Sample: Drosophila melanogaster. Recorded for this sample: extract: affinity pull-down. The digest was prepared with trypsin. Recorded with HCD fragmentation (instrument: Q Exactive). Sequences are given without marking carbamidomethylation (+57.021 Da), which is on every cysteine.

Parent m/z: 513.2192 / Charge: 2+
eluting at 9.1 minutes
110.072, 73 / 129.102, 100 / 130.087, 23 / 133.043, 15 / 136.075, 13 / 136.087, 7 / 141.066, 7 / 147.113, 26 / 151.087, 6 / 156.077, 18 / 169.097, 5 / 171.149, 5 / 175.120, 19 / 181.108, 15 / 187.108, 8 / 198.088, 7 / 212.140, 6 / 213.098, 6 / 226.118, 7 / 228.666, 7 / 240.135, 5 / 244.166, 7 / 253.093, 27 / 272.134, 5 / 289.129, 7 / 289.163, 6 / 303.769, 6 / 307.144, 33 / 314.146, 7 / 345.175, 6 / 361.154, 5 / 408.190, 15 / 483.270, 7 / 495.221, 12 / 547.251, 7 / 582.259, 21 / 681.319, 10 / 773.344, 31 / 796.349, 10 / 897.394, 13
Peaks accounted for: 175.120 [y1], 289.163 [y2], 547.251 [y4], 773.344 [y6], 253.093 [b2], 272.134 [y2-NH3], 110.072 [imm. H]
Suggested sequence: HDPEEENR
Reliability: probable
Molecular formula: C40H60N14O18; Explained intensity: 27%; Precursor neutral mass: 1024.424 Da; Residues whose order the peaks leave open: H1-D2, P3-E4